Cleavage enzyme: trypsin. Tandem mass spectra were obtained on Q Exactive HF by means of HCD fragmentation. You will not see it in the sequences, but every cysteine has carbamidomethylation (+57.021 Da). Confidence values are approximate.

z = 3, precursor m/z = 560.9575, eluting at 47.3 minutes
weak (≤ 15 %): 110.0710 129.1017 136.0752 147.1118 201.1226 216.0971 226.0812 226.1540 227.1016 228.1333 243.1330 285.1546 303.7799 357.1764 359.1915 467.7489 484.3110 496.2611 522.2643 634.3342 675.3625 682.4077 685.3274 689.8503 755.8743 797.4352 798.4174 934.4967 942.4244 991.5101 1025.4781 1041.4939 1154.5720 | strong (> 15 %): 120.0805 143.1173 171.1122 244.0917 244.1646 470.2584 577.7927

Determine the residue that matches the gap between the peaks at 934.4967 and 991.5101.
Delta = 57.0134; match: glycine (G) (residue mass 57.0215).

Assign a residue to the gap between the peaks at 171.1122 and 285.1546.
It works out to 114.0424, which fits asparagine (N) (residue mass 114.0429).

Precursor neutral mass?
Using (m/z − 1.00728) × 3, the mass is 1679.851 Da.

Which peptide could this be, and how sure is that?
1) GLNELYGHDLVPEPK: firm, 99%

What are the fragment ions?
y1 (147.1118); y2 (244.1646); y4 (470.2584); y6 (682.4077); y7 (797.4352); y8 (934.4967); y8++ (467.7489); y9 (991.5101); y9++ (496.2611); y10 (1154.5720); y10++ (577.7927); y11++ (634.3342); y13++ (755.8743); b2 (171.1122); b3 (285.1546); y1-H2O (129.1017); y2-H2O (226.1540); y12-H2O++ (689.8503); a2 (143.1173); int(NE-CO) (216.0971); int(NE-H2O) (226.0812); int(PE) (227.1016); int(LN) (228.1333); int(EL) (243.1330); int(NE) (244.0917); int(LNE) (357.1764); immonium H (110.0710); immonium Y (136.0752)

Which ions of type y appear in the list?
y1, y2, y4, y6, y7, y8, y9, y10, y11 and y13.

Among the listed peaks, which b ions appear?
b2 and b3.